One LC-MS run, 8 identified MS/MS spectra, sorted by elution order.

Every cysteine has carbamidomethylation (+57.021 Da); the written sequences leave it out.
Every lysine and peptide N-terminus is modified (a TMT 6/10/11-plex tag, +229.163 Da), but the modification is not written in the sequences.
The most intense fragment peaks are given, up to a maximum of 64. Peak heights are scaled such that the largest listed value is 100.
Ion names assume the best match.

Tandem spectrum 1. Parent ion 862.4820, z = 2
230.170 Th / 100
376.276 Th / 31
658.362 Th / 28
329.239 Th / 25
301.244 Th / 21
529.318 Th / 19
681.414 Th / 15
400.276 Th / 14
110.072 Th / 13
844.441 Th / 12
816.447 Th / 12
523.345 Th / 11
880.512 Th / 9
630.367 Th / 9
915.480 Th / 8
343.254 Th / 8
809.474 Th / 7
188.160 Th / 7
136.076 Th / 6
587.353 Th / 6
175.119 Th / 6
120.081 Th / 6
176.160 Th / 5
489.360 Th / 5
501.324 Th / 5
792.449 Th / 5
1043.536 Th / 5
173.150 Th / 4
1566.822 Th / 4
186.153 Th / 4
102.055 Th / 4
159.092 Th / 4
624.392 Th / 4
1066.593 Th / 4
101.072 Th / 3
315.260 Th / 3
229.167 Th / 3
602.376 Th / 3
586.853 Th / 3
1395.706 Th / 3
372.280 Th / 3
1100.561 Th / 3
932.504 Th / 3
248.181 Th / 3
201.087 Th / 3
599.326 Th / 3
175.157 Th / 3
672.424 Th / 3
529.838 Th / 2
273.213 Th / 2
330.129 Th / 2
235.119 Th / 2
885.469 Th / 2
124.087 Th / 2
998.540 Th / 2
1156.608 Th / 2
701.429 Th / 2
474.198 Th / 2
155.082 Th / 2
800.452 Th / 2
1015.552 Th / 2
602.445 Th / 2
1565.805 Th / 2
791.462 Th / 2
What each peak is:
- y1 +K, 376.276
- y2 +F, 523.345
- y3 +T, 624.392
- y4 +G, 681.414
- y5 +Q, 809.474
- y6 +A, 880.512
- y7 +W, 1066.593
- y10 +AEE, 1395.706
- b1 +V, 329.239
- b2 +A, 400.276
- b3 +E, 529.318
- b4 +E, 658.362
- b5 +W, 844.441
- b6 +A, 915.480
- b7 +Q, 1043.536
- b8 +G, 1100.561
- y5-18, 791.462
- y5-17, 792.449
- a1, 301.244
- a2, 372.280
- a3, 501.324
- a4, 630.367
- a5, 816.447
- internal AE, 201.087
- internal AEE, 330.129
- imm(Q), 101.072
- imm(E), 102.055
- imm(F), 120.081
- imm(W), 159.092
- whole tag, 230.170
Candidates, best first:
1. VAEEWAQGTFK, confident
Cleavages seen: 10 of 10

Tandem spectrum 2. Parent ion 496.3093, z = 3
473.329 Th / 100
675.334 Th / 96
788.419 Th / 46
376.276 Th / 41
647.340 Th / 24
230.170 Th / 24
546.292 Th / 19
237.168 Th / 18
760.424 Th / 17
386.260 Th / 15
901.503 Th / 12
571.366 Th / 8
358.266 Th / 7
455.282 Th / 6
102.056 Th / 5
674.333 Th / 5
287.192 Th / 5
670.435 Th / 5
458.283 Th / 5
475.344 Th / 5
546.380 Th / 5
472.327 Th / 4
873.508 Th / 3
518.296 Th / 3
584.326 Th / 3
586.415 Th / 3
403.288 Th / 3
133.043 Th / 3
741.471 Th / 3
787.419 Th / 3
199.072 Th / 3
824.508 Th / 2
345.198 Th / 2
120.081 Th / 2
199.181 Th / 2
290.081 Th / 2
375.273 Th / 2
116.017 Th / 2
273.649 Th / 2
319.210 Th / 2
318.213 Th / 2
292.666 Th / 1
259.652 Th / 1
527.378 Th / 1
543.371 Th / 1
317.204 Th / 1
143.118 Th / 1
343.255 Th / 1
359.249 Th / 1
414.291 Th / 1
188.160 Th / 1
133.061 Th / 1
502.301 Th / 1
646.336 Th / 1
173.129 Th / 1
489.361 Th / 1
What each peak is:
- y1 +K, 376.276
- y2 +P, 473.329
- y2(2+), 237.168
- y3 +I, 586.415
- b1 +G, 287.192
- b2 +V, 386.260
- b3 +C, 546.292
- b4 +E, 675.334
- b5 +L, 788.419
- b6 +L, 901.503
- y1-17, 359.249
- a2, 358.266
- a3, 518.296
- a4, 647.340
- a5, 760.424
- a6, 873.508
- internal CE, 290.081
- imm(E), 102.056
- imm(C(cam)), 133.043
- whole tag, 230.170
Candidates, best first:
1. GVCELLIPK, confident
Cleavages seen: 8 of 8

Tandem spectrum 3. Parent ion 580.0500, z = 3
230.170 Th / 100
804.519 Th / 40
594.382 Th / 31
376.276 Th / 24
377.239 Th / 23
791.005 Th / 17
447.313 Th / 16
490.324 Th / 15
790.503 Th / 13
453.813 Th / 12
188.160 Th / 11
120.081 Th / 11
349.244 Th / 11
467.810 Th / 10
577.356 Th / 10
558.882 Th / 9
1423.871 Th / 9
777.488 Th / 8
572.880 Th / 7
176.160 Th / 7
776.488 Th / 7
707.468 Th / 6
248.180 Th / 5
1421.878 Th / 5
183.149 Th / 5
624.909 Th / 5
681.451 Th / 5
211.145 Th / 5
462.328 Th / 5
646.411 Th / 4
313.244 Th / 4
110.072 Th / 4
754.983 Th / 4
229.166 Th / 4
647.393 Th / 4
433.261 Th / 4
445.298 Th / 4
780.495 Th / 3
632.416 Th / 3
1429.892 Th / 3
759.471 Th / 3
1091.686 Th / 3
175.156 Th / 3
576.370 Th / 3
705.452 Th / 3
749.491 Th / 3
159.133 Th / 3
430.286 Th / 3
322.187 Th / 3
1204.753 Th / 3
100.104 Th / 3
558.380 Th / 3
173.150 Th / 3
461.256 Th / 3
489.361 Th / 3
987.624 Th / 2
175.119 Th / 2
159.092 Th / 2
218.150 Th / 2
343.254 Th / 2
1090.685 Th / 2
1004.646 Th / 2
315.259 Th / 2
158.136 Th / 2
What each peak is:
- y1 +K, 376.276
- y2 +A, 447.313
- y3 +F, 594.382
- y4 +I, 707.468
- y5 +P, 804.519
- y7(2+) +SK, 624.909
- y8(2+) +L, 681.451
- b1 +F, 377.239
- b2 +L, 490.324
- b3 +S, 577.356
- b4(2+) +K, 467.810
- b6(2+) +PI, 572.880
- b7(2+) +F, 646.411
- y2-17, 430.286
- y3-18, 576.370
- a1, 349.244
- a2, 462.328
- internal PI-28, 183.149
- internal PI, 211.145
- internal SK, 445.298
- internal LSK, 558.380
- imm(F), 120.081
- whole tag, 230.170
Candidates, best first:
1. FLSKPIFAK, confident
Cleavages seen: 8 of 8

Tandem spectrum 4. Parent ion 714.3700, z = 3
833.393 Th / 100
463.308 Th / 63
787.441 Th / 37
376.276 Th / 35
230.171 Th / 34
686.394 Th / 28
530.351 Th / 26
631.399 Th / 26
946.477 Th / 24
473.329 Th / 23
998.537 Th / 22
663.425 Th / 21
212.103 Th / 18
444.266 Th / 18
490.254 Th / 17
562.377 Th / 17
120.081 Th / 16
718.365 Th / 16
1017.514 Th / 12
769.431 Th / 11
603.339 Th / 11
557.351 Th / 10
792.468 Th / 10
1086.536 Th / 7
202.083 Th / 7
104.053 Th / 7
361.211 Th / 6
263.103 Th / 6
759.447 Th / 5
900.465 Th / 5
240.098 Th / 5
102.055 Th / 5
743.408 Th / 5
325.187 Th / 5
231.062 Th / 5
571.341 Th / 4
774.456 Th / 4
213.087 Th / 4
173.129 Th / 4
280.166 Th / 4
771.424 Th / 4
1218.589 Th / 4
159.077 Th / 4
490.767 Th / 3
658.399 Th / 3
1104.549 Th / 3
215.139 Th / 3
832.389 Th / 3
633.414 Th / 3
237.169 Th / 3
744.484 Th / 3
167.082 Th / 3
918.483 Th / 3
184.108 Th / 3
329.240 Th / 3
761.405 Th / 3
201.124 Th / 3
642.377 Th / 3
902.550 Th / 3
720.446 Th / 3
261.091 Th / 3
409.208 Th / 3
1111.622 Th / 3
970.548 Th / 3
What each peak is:
- y1 +K, 376.276
- y2 +S, 463.308
- y3 +V, 562.377
- y4 +T, 663.425
- y5 +E, 792.468
- b1 +M, 361.211
- b2 +E, 490.254
- b3 +I, 603.339
- b4 +D, 718.365
- b5 +D, 833.393
- b6 +L, 946.477
- b7 +A, 1017.514
- b8 +S, 1104.549
- b9 +N, 1218.589
- y5-18, 774.456
- b8-18, 1086.536
- a6, 918.483
- internal AS, 159.077
- internal TV-28, 173.129
- internal TV, 201.124
- internal SN, 202.083
- internal DD, 231.062
- internal ME, 261.091
- imm(E), 102.055
- imm(M), 104.053
- whole tag, 230.171
Candidates, best first:
1. MEIDDLASNMETVSK, confident
Cleavages seen: 14 of 14
Probable co-eluting peptide: VDIETPNLEGTLTGPK/3 at m/z 714.74, with b2 444.266, y2 473.329, y3 530.351, b3 557.351, y4 631.399, b4 686.394, y5 744.484, b5 787.441, y7 902.550, b7 998.537, b8 1111.622

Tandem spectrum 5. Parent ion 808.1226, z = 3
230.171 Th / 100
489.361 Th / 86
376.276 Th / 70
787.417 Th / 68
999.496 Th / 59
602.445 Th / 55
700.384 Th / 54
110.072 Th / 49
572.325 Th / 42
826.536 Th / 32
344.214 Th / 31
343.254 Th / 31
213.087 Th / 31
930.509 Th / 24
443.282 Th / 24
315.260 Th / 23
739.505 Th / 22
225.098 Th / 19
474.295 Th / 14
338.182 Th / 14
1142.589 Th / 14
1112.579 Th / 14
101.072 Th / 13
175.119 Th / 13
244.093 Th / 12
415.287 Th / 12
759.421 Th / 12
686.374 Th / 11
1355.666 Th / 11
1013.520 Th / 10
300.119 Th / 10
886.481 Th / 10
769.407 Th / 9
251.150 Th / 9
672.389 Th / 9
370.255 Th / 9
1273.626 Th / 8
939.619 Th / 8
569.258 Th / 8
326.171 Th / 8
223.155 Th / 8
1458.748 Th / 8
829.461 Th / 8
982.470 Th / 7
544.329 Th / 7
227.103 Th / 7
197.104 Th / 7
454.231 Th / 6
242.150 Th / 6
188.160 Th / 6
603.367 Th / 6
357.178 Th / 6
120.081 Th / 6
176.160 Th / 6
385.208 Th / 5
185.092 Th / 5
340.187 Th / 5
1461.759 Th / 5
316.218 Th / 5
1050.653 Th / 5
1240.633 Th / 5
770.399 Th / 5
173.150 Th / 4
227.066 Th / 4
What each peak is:
- y1 +K, 376.276
- y2 +L, 489.361
- y3 +L, 602.445
- y4 +H, 739.505
- y4(2+), 370.255
- y5 +S, 826.536
- y6 +L, 939.619
- b1 +N, 344.214
- b2 +V, 443.282
- b3 +E, 572.325
- b4 +Q, 700.384
- b5 +S, 787.417
- b7 +PD, 999.496
- b8 +L, 1112.579
- b9 +Q, 1240.633
- b10 +D, 1355.666
- y7-17, 1050.653
- b5-18, 769.407
- b7-17, 982.470
- a1, 316.218
- a2, 415.287
- a3, 544.329
- a4, 672.389
- a5, 759.421
- internal SP, 185.092
- internal SH-28, 197.104
- internal PD, 213.087
- internal HL-28, 223.155
- internal SH, 225.098
- internal LQ, 242.150
- internal QD, 244.093
- internal HL, 251.150
- internal SPD, 300.119
- internal PDL, 326.171
- internal LSH, 338.182
- internal VEQ, 357.178
- internal PDLQ, 454.231
- internal PDLQD, 569.258
- imm(Q), 101.072
- imm(H), 110.072
- whole tag, 230.171
Candidates, best first:
1. NVEQSPDLQDQLSHLLK, confident
Cleavages seen: 15 of 16

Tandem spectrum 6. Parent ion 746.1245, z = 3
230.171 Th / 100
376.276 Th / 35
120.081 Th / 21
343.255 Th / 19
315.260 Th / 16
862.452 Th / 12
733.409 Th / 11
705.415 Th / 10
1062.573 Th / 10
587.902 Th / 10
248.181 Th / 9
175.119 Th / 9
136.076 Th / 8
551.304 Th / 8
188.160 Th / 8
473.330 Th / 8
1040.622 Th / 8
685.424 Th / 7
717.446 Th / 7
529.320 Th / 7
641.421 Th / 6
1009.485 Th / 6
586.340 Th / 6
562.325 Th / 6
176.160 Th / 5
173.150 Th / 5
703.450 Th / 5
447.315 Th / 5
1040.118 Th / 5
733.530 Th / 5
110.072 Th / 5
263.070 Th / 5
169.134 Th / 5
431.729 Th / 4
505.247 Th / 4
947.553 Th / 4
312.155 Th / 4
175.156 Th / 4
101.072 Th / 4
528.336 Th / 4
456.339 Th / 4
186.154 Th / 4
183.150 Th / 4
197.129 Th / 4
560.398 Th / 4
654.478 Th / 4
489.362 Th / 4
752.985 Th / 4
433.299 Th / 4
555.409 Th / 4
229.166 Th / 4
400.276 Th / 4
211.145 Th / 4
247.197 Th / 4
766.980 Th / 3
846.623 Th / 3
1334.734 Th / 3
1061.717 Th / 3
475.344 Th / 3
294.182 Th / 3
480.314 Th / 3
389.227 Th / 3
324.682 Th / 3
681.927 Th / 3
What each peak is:
- y1 +K, 376.276
- y2 +K, 733.530
- y3 +L, 846.623
- y5 +SQ, 1061.717
- y6(2+) +L, 587.902
- b1 +I, 343.255
- b2 +G, 400.276
- b3 +E, 529.320
- b4 +G, 586.340
- b5 +F, 733.409
- b7 +LT, 947.553
- b8 +D, 1062.573
- a1, 315.260
- a5, 705.415
- imm(Q), 101.072
- imm(F), 120.081
- whole tag, 230.171
Candidates, best first:
1. IGEGFLTDLSQLKK, confident
Cleavages seen: 11 of 13

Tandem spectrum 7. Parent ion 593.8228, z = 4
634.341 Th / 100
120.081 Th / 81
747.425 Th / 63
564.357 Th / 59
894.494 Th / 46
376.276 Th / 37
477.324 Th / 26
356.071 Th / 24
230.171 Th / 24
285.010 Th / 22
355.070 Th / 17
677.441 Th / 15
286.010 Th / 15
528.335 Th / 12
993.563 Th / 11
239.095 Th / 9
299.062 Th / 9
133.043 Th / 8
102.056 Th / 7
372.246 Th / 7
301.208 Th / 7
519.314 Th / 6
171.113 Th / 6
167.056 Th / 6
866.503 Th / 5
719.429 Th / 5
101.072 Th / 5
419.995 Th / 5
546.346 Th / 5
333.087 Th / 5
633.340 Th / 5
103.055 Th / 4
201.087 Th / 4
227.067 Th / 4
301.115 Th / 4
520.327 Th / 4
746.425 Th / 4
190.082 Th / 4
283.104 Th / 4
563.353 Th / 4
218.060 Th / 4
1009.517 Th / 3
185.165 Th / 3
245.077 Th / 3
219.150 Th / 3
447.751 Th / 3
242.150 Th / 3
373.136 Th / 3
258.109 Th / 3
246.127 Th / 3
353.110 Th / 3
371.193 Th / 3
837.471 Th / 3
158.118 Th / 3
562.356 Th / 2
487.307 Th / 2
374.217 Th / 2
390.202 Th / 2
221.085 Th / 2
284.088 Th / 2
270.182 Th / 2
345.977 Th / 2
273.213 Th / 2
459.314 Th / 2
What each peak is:
- y1 +K, 376.276
- y2 +T, 477.324
- y3 +S, 564.357
- y4 +I, 677.441
- y5 +C, 837.471
- y6(2+) +G, 447.751
- y7 +D, 1009.517
- b1 +A, 301.208
- b2 +A, 372.246
- b3 +F, 519.314
- b4 +D, 634.341
- b5 +I, 747.425
- b6 +F, 894.494
- b7 +V, 993.563
- y2-18, 459.314
- y3-18, 546.346
- a1, 273.213
- a5, 719.429
- a6, 866.503
- internal LG, 171.113
- internal AE, 201.087
- internal GC, 218.060
- internal ED-18, 227.067
- internal LGA, 242.150
- internal ED, 245.077
- internal GAE, 258.109
- internal VLG, 270.182
- internal DGC, 333.087
- internal LGAE, 371.193
- internal GAED, 373.136
- imm(E), 102.056
- imm(F), 120.081
- imm(C(cam)), 133.043
- whole tag, 230.171
Candidates, best first:
1. AAFDIFVLGAEDGCISTK, confident
Cleavages seen: 14 of 17

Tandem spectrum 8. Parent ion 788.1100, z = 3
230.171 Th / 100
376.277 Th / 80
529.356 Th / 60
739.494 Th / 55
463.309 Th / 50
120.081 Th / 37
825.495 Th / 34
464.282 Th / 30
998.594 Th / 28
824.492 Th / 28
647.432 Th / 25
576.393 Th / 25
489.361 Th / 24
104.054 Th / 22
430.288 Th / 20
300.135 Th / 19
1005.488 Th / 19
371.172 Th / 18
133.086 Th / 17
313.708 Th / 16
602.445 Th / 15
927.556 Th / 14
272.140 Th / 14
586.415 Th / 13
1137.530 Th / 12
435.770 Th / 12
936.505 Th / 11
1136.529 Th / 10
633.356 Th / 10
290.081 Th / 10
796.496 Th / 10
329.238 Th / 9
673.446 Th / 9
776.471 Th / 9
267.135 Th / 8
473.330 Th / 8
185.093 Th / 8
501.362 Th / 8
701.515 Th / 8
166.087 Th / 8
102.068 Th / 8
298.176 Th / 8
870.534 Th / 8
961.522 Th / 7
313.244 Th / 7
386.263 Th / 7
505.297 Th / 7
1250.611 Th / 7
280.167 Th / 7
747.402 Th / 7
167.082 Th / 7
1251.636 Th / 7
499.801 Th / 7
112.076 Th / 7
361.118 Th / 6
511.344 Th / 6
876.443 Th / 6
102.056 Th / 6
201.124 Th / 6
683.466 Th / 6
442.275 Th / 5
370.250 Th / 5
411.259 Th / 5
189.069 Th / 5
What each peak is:
- y1 +K, 376.277
- y2 +S, 463.309
- y3 +L, 576.393
- y4 +A, 647.432
- y5 +E, 776.471
- y6 +C, 936.505
- b1 +V, 329.238
- b2 +T, 430.288
- b3 +V, 529.356
- b5 +PL, 739.494
- b6 +M, 870.534
- b7 +G, 927.556
- b8 +A, 998.594
- b3-18, 511.344
- a3, 501.362
- internal MG, 189.069
- internal TV, 201.124
- internal TVP-18, 280.167
- internal CE, 290.081
- internal TVP, 298.176
- internal CEA, 361.118
- internal TVPL, 411.259
- imm(E), 102.056
- imm(M), 104.054
- whole tag, 230.171
Candidates, best first:
1. VTVPLMGAISDLCEALSK, confident
Cleavages seen: 13 of 17

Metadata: The sample analysed here came from Mus musculus. Experimental condition: material: skeletal muscle. Protease used: trypsin. Which instrument? Q Exactive HF.